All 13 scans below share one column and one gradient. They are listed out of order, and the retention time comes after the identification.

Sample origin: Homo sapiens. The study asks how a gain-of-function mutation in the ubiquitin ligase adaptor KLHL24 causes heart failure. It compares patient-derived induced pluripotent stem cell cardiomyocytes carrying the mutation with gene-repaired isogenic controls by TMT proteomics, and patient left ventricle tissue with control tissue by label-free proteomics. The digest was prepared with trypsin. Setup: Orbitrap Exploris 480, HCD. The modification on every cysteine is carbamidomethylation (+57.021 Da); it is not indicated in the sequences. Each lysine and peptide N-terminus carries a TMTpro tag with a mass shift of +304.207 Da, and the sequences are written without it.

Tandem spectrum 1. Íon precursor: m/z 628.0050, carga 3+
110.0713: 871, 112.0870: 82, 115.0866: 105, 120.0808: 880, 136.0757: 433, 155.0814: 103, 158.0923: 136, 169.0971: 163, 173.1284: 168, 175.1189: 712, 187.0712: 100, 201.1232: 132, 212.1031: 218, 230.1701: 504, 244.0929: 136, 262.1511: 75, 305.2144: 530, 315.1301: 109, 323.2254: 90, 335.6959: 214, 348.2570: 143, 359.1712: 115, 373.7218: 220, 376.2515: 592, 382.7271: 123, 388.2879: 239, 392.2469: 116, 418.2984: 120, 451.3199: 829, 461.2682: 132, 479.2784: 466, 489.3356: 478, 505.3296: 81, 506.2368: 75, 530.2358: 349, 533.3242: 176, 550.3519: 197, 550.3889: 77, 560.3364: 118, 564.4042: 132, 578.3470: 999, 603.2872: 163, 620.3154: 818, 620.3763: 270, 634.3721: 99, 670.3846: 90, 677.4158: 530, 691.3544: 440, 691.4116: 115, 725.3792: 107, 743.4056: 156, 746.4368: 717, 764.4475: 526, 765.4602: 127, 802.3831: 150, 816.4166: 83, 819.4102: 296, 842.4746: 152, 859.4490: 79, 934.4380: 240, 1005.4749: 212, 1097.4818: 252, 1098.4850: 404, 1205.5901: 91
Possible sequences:
  SSVVSLADQAPNFSR, probability 0.99
Peak assignments: 112.0870 (R-NH3 immonium); 120.0808 (F immonium); 158.0923 (y1-NH3); 169.0971 (internal AP); 173.1284 (internal SL-CO); 175.1189 (y1); 187.0712 (internal AD); 201.1232 (internal SL); 212.1031 (internal PN); 244.0929 (internal DQ); 262.1511 (y2); 305.2144 (intact tag); 315.1301 (internal ADQ); 359.1712 (internal PNF); 392.2469 (b1); 461.2682 (b2-H2O); 479.2784 (b2); 506.2368 (y4-NH3); 550.3519 (a3); 560.3364 (b3-H2O); 578.3470 (b3); 620.3154 (y5); 677.4158 (b4); 691.3544 (y6); 746.4368 (b5-H2O); 764.4475 (b5); 802.3831 (y7-NH3); 819.4102 (y7); 934.4380 (y8); 1005.4749 (y9); 1205.5901 (y11)
Eluted at 94.0 min

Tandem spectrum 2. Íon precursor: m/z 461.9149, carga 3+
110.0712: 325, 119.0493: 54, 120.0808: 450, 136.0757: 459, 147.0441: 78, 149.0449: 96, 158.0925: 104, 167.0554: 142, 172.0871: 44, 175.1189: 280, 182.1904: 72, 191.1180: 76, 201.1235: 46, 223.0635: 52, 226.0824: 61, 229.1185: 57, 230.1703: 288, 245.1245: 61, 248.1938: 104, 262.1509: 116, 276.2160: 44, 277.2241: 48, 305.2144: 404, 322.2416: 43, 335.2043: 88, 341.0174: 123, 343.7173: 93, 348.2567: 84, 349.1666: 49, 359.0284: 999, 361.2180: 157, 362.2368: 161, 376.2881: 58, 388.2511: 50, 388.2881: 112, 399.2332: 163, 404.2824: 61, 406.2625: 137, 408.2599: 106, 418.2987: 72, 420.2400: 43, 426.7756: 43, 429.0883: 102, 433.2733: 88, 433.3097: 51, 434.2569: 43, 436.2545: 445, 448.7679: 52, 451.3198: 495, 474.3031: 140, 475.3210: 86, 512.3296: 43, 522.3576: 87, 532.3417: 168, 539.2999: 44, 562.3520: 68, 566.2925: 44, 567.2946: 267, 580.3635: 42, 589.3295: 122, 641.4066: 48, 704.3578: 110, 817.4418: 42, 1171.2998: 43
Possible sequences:
  MMLDDIVSR, probability 0.99
Peak assignments: 158.0925 (y1-NH3); 175.1189 (y1); 245.1245 (y2-NH3); 262.1509 (y2); 305.2144 (intact tag); 361.2180 (y3); 408.2599 (a1); 436.2545 (b1); 474.3031 (y4); 539.2999 (a2); 567.2946 (b2); 589.3295 (y5); 704.3578 (y6); 817.4418 (y7)
Eluted at 101.7 min

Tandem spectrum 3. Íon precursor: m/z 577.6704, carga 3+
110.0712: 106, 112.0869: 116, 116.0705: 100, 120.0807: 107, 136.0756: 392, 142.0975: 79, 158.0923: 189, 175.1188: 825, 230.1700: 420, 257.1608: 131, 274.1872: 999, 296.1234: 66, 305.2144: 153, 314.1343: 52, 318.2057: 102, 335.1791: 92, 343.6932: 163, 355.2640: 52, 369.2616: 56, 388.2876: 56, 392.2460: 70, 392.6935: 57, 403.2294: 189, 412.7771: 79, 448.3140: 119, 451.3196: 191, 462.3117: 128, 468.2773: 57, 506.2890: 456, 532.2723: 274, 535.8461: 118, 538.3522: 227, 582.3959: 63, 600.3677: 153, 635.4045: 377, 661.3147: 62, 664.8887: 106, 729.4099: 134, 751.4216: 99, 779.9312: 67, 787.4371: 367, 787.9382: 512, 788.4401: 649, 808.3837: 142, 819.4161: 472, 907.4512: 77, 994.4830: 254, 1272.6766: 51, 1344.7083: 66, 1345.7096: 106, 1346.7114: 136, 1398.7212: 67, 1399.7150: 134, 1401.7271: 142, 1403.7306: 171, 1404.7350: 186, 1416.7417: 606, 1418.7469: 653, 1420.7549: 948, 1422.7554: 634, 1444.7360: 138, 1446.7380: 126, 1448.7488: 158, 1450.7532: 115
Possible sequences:
  KSVFEEEVR, probability 0.99
Peak assignments: 112.0869 (R-NH3 immonium); 120.0807 (F immonium); 158.0923 (y1-NH3); 175.1188 (y1); 257.1608 (y2-NH3); 274.1872 (y2); 305.2144 (intact tag); 369.2616 (b1 2+); 403.2294 (y3); 412.7771 (b2 2+); 462.3117 (b3 2+); 532.2723 (y4); 535.8461 (b4 2+); 600.3677 (b5 2+); 661.3147 (y5); 664.8887 (b6 2+); 729.4099 (b7 2+); 808.3837 (y6); 907.4512 (y7); 994.4830 (y8)
Eluted at 78.3 min

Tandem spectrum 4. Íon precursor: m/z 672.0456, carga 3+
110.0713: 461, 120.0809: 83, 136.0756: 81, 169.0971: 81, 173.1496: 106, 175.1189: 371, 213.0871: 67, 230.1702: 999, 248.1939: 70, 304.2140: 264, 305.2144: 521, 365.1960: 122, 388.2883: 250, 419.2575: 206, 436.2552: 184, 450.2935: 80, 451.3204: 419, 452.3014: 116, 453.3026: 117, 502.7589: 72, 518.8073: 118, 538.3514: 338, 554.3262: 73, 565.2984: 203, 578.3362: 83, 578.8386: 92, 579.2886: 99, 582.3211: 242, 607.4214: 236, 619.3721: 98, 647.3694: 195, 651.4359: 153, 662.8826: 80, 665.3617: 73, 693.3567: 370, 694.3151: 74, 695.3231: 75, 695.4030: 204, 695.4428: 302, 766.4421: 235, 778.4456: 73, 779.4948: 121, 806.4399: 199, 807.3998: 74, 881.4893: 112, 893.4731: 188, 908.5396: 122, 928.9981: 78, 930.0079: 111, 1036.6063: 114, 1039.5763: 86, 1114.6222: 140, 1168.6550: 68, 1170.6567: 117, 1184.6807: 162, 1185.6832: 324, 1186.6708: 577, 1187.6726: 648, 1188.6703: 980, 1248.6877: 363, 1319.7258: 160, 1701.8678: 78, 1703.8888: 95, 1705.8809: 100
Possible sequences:
  NYLAPDATAADKR, probability 0.99
Peak assignments: 136.0756 (Y immonium); 175.1189 (y1); 304.2140 (y2 2+); 305.2144 (intact tag); 419.2575 (b1); 518.8073 (y7 2+); 554.3262 (a2); 565.2984 (b2-NH3); 582.3211 (b2); 607.4214 (y2); 619.3721 (internal ADK); 695.4030 (b3); 766.4421 (b4); 1036.6063 (y7); 1248.6877 (y9); 1319.7258 (y10)
Eluted at 73.4 min

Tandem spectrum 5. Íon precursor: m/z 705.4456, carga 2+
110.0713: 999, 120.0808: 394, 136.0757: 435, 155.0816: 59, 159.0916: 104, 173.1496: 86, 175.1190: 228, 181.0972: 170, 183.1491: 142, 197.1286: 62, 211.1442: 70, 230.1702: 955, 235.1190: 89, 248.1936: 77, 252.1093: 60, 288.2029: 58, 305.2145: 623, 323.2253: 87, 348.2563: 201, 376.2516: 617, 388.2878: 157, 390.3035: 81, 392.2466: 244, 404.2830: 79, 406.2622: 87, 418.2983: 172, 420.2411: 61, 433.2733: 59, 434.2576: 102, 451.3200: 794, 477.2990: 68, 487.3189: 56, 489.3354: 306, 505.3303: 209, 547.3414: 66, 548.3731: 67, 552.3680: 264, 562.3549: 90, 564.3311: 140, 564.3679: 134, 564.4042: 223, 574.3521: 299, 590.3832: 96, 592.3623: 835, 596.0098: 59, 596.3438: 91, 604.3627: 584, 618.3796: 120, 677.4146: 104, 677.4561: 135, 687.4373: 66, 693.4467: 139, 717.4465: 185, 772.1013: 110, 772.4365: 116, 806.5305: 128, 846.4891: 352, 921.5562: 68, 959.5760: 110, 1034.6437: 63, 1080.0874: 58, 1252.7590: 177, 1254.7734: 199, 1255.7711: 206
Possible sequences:
  AIDLEIK, probability 0.99
Peak assignments: 305.2145 (intact tag); 348.2563 (a1); 376.2516 (b1); 451.3200 (y1); 489.3354 (b2); 564.4042 (y2); 604.3627 (b3); 693.4467 (y3); 717.4465 (b4); 806.5305 (y4); 846.4891 (b5); 921.5562 (y5); 959.5760 (b6); 1034.6437 (y6)
Eluted at 99.8 min

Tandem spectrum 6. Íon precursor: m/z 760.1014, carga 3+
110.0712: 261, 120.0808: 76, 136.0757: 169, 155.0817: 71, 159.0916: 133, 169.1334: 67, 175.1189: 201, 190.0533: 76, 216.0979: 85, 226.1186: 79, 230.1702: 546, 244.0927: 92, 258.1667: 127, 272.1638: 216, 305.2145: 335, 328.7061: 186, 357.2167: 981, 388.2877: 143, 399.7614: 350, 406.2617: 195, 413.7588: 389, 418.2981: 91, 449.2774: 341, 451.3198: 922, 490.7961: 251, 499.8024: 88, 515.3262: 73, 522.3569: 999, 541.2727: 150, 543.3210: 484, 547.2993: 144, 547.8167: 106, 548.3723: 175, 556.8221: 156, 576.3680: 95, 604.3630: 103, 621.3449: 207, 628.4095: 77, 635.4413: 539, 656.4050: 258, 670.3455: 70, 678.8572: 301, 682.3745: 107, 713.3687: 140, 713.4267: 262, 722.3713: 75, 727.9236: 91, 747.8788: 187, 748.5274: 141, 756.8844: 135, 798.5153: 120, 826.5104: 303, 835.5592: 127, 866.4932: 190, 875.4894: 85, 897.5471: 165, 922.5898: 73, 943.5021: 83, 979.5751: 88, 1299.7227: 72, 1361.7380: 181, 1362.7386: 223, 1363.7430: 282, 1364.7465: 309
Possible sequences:
  THLGLATNEDSSLLAK, probability 0.99
Peak assignments: 110.0712 (H immonium); 216.0979 (internal TN); 244.0927 (internal NE); 272.1638 (b2 2+); 305.2145 (intact tag); 328.7061 (b3 2+); 357.2167 (b4 2+); 406.2617 (b1); 413.7588 (b5 2+); 449.2774 (b6 2+); 451.3198 (y1); 490.7961 (b7-H2O 2+); 499.8024 (b7 2+); 515.3262 (a2); 522.3569 (y2); 543.3210 (b2); 547.8167 (b8-H2O 2+); 556.8221 (b8 2+); 621.3449 (b9 2+); 628.4095 (a3); 635.4413 (y3); 656.4050 (b3); 670.3455 (b10-NH3 2+); 678.8572 (b10 2+); 682.3745 (y10-H2O 2+); 713.3687 (b11-H2O 2+); 713.4267 (b4); 722.3713 (b11 2+); 748.5274 (y4); 756.8844 (b12-H2O 2+); 798.5153 (a5); 826.5104 (b5); 835.5592 (y5); 897.5471 (b6); 922.5898 (y6); 1363.7430 (y10-H2O); 1364.7465 (y10-H2O 13C)
Eluted at 92.3 min

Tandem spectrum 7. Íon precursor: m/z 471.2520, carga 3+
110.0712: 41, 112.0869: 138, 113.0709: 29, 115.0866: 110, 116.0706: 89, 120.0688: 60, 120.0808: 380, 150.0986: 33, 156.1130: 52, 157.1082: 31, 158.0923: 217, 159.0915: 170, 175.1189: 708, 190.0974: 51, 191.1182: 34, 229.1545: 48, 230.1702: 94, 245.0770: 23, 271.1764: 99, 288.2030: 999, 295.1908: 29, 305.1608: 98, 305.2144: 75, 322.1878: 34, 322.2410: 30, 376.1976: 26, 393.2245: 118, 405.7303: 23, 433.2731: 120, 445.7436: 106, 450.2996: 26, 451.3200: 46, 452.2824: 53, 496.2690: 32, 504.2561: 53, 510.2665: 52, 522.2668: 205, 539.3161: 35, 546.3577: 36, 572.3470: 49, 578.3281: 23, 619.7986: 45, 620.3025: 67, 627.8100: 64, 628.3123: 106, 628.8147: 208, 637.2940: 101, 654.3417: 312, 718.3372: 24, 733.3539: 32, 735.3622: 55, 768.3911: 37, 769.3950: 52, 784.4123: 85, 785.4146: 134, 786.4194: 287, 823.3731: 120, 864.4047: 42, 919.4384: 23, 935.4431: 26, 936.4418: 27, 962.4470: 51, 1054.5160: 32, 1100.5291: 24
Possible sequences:
  QRWDEAFR, probability 0.99
Peak assignments: 112.0869 (R-NH3 immonium); 120.0808 (F immonium); 157.1082 (y1-H2O); 158.0923 (y1-NH3); 159.0915 (W immonium); 175.1189 (y1); 295.1908 (b2 2+); 305.1608 (y2-NH3); 305.2144 (intact tag); 322.1878 (y2); 376.1976 (y3-NH3); 393.2245 (y3); 433.2731 (b1); 445.7436 (b4 2+); 504.2561 (y4-H2O); 510.2665 (b5 2+); 522.2668 (y4); 572.3470 (b2-NH3); 637.2940 (y5); 823.3731 (y6); 962.4470 (y7-NH3)
Eluted at 71.9 min

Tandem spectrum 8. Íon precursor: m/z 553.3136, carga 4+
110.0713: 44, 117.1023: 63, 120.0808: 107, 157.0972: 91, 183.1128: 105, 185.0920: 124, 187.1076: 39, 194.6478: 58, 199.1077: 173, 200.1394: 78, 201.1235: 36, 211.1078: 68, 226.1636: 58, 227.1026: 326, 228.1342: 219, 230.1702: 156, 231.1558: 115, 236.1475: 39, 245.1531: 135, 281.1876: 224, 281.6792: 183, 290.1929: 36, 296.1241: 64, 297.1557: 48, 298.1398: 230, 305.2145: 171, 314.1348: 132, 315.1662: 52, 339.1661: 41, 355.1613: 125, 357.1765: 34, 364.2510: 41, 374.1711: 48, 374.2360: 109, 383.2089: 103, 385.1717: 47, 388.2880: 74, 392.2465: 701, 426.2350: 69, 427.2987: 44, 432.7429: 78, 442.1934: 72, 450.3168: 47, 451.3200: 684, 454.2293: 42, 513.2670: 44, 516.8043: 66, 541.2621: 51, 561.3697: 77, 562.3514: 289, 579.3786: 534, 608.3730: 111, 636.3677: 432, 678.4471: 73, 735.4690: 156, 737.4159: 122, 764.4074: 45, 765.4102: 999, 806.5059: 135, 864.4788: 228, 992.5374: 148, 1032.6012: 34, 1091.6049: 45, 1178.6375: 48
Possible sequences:
  SPFEVQVSPEAGVQK, probability 0.99
Peak assignments: 120.0808 (F immonium); 157.0972 (internal GV); 185.0920 (internal SP); 187.1076 (internal VS); 199.1077 (internal PE-CO); 200.1394 (internal VQ-CO); 226.1636 (y1 2+); 227.1026 (internal PE); 228.1342 (internal VQ); 281.6792 (y2-NH3 2+); 290.1929 (y2 2+); 296.1241 (internal SPE-H2O); 297.1557 (internal QVS-H2O); 298.1398 (internal PEA); 305.2145 (intact tag); 314.1348 (internal SPE); 315.1662 (internal QVS); 339.1661 (internal EVQ-H2O); 355.1613 (internal PEAG); 357.1765 (internal EVQ); 364.2510 (a1); 374.1711 (internal PFE); 385.1717 (internal SPEA); 392.2465 (b1); 451.3200 (y1); 454.2293 (internal PEAGV); 516.8043 (y7 2+); 561.3697 (y2-H2O); 562.3514 (y2-NH3); 579.3786 (y2); 608.3730 (a3); 636.3677 (b3); 678.4471 (y3); 735.4690 (y4); 737.4159 (precursor 3+); 765.4102 (b4); 806.5059 (y5); 864.4788 (b5); 992.5374 (b6); 1032.6012 (y7); 1091.6049 (b7); 1178.6375 (b8)
Eluted at 98.2 min

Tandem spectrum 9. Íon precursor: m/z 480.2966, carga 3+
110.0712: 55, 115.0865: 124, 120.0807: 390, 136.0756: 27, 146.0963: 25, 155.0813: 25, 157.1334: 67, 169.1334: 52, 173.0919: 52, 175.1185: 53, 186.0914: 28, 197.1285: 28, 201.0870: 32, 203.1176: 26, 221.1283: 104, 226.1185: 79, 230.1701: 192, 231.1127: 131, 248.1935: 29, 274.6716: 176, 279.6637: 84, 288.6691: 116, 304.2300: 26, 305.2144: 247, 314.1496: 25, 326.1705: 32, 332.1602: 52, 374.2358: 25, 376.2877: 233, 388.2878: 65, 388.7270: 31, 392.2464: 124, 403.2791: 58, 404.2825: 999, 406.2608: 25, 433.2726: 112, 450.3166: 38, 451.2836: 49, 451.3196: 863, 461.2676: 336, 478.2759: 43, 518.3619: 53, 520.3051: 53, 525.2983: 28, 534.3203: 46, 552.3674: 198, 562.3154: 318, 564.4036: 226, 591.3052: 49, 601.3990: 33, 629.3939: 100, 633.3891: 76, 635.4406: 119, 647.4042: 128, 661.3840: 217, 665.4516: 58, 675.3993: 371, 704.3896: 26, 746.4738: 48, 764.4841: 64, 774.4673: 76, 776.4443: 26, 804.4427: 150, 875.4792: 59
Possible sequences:
  SSPVEALK, probability 0.98
Peak assignments: 305.2144 (intact tag); 326.1705 (internal PVE); 374.2358 (y4-NH3 2+); 392.2464 (b1); 451.2836 (a2); 451.3196 (y1); 461.2676 (b2-H2O); 564.4036 (y2); 635.4406 (y3); 647.4042 (a4); 675.3993 (b4); 746.4738 (y4-H2O); 764.4841 (y4); 776.4443 (a5); 804.4427 (b5); 875.4792 (b6)
Eluted at 82.8 min

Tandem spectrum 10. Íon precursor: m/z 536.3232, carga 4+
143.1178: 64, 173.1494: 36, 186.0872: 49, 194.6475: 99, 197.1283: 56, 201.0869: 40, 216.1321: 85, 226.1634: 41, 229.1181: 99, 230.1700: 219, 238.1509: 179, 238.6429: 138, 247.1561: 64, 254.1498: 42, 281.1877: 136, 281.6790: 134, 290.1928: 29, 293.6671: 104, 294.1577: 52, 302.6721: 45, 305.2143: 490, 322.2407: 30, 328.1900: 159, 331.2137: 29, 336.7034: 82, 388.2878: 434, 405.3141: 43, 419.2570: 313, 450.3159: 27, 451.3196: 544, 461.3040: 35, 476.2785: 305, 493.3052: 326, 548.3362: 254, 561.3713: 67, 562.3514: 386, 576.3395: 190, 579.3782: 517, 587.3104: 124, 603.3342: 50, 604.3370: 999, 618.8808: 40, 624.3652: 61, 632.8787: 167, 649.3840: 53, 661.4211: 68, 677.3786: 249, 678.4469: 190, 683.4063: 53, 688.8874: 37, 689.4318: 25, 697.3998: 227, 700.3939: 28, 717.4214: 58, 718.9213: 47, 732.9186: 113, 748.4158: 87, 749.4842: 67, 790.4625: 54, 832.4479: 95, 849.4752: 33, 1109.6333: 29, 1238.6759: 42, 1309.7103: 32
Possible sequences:
  NGQIDKEAVQK, probability 0.99
Peak assignments: 186.0872 (internal GQ); 201.0869 (internal EA); 226.1634 (y1 2+); 229.1181 (internal ID); 281.6790 (y2-NH3 2+); 290.1928 (y2 2+); 305.2143 (intact tag); 331.2137 (y3-NH3 2+); 419.2570 (b1); 451.3196 (y1); 476.2785 (b2); 548.3362 (internal DK); 561.3713 (y2-H2O); 562.3514 (y2-NH3); 576.3395 (a3); 579.3782 (y2); 587.3104 (b3-NH3); 604.3370 (b3); 624.3652 (b6-NH3 2+); 632.8787 (b6 2+); 661.4211 (y3-NH3); 677.3786 (internal DKE); 678.4469 (y3); 688.8874 (b7-NH3 2+); 697.3998 (b7 2+); 700.3939 (b4-NH3); 717.4214 (b4); 732.9186 (b8 2+); 748.4158 (internal DKEA); 749.4842 (y4); 790.4625 (internal IDKE); 832.4479 (b5)
Eluted at 69.8 min

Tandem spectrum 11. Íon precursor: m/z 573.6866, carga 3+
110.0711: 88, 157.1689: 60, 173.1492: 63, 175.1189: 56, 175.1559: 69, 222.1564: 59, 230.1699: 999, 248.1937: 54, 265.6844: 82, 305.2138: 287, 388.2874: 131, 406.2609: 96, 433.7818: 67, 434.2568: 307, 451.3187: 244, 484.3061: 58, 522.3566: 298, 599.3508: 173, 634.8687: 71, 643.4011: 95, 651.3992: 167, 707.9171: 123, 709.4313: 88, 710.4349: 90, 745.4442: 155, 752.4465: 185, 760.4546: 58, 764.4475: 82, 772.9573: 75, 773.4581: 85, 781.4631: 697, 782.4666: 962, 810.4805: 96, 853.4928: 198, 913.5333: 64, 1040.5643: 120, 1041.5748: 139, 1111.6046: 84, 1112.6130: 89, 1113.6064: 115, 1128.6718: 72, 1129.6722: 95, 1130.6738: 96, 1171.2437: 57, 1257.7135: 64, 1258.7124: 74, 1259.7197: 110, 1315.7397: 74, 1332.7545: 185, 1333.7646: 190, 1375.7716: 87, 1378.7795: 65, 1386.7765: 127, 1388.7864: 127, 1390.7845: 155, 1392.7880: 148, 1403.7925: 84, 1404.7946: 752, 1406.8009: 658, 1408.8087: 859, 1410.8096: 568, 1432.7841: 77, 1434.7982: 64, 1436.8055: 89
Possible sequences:
  EKTTEAK, probability 0.99
Peak assignments: 305.2138 (intact tag); 406.2609 (a1); 433.7818 (b2 2+); 434.2568 (b1); 451.3187 (y1); 484.3061 (b3 2+); 522.3566 (y2); 599.3508 (b5 2+); 634.8687 (b6 2+); 643.4011 (y6 2+); 651.3992 (y3); 752.4465 (y4); 853.4928 (y5)
Eluted at 55.2 min

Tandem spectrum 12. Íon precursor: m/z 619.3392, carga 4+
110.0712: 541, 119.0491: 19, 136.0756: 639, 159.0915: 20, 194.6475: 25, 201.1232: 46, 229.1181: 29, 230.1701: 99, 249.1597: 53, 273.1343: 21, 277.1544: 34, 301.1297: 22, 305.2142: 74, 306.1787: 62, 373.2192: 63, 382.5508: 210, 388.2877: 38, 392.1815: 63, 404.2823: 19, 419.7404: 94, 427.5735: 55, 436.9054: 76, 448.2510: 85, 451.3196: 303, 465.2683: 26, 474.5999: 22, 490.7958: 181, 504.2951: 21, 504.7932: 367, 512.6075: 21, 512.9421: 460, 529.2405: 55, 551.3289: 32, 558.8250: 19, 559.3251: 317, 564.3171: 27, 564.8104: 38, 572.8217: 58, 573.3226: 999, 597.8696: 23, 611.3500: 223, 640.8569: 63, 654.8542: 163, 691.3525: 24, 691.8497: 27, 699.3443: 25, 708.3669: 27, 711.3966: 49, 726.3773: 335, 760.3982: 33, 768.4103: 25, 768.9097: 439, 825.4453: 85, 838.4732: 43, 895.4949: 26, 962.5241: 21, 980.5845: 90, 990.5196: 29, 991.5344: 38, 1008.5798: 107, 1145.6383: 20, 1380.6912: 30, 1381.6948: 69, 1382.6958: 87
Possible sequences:
  VRYDGIHYLDIVDCK, probability 0.99
Peak assignments: 110.0712 (H immonium); 136.0756 (Y immonium); 201.1232 (internal LD-CO); 229.1181 (internal LD); 249.1597 (internal YL-CO); 273.1343 (internal HY-CO); 277.1544 (internal YL); 301.1297 (internal HY); 305.2142 (intact tag); 306.1787 (y2 2+); 382.5508 (b7 3+); 392.1815 (internal YLD); 404.2823 (b1); 419.7404 (b4 2+); 436.9054 (b8 3+); 448.2510 (b5 2+); 451.3196 (y1); 474.5999 (b9 3+); 504.7932 (b6 2+); 512.9421 (b10 3+); 529.2405 (internal HYLD); 564.3171 (b7-H2O 2+); 564.8104 (b7-NH3 2+); 573.3226 (b7 2+); 611.3500 (y2); 654.8542 (b8 2+); 708.3669 (y3-H2O); 711.3966 (b9 2+); 726.3773 (y3); 760.3982 (b10-NH3 2+); 768.9097 (b10 2+); 825.4453 (y4); 838.4732 (b4); 895.4949 (b5); 980.5845 (a6); 1008.5798 (b6); 1145.6383 (b7)
Eluted at 100.7 min

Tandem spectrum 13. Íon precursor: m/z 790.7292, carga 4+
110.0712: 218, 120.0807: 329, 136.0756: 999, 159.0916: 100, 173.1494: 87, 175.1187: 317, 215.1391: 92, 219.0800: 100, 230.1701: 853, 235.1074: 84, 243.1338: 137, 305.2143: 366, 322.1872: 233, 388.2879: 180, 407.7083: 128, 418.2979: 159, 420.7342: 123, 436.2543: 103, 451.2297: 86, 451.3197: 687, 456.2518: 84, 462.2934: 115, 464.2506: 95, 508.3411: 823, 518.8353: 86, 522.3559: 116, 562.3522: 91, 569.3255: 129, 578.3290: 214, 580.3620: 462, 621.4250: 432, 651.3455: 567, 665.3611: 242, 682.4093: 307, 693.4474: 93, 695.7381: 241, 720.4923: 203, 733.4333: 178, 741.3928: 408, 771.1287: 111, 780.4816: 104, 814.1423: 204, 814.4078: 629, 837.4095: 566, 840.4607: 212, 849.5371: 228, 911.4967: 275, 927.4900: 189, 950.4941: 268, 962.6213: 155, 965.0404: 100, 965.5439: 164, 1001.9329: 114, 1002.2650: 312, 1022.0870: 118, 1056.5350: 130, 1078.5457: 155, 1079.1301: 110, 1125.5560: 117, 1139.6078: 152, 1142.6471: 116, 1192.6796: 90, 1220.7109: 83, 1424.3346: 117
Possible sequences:
  KGELTQEEKELLEVIGK, probability 0.99
Peak assignments: 305.2143 (intact tag); 451.3197 (y1); 462.2934 (b3 2+); 508.3411 (y2); 518.8353 (b4 2+); 621.4250 (y3); 695.7381 (b10 3+); 720.4923 (y4); 733.4333 (b11 3+); 771.1287 (b12 3+); 814.1423 (b13 3+); 849.5371 (y5); 962.6213 (y6); 1220.7109 (b13 2+)
Eluted at 123.3 min